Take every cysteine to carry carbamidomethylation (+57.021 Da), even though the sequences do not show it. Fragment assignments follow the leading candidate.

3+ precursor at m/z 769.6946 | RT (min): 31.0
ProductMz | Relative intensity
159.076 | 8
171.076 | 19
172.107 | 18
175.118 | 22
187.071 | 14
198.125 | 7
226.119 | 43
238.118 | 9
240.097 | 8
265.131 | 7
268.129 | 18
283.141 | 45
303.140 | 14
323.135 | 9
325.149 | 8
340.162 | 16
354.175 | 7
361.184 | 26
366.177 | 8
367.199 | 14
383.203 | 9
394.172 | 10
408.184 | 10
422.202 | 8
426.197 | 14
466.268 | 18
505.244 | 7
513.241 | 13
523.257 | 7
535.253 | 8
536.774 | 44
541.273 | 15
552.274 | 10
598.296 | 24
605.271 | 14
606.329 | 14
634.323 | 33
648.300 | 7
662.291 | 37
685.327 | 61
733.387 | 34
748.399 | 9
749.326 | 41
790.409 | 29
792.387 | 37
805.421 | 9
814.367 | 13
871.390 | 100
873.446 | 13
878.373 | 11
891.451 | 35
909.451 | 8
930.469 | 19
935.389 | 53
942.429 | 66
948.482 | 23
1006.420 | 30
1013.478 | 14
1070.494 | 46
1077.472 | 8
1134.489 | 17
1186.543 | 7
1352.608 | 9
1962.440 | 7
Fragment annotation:
- b2, 159.08
- y1, 175.12
- b3-18, 238.12
- internal-GPP(+15.99), 268.13
- internal-GPQ, 283.14
- y5^2, 303.14
- y6-17^2, 323.14
- internal-GPP(+15.99)G, 325.15
- internal-GPQG, 340.16
- internal-PQGA, 354.18
- y3, 361.18
- internal-PP(+15.99)GV, 367.20
- b5-18, 408.18
- b5, 426.20
- internal-PP(+15.99)GVV, 466.27
- b6-18, 505.24
- b6, 523.26
- internal-PP(+15.99)GPP(+15.99)G, 535.25
- y5-64, 541.27
- y6-64, 598.30
- y5, 605.27
- y6, 662.29
- y7-64, 685.33
- y7, 749.33
- b9, 792.39
- y8-64, 814.37
- y9-64, 871.39
- b10-18, 873.45
- y8, 878.37
- b10, 891.45
- b11-18, 930.47
- y9, 935.39
- y10-64, 942.43
- b11, 948.48
- y10, 1006.42
- y12-64, 1070.49
- y11, 1077.47
- y12, 1134.49
Putative peptide: TGPP(+15.99)GPP(+15.99)GVVGPQGAAGESGPM(+15.99)GER (55%); TGPP(+15.99)GPP(+15.99)GVVGPQGAAGESGP(+15.99)MGER (20%)
Measured neutral mass: 2306.062 Da

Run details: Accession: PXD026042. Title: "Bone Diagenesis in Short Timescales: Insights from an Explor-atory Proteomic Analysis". Taxon: Rattus rattus. The digest was prepared with trypsin. Tandem mass spectra were obtained on Q Exactive HF.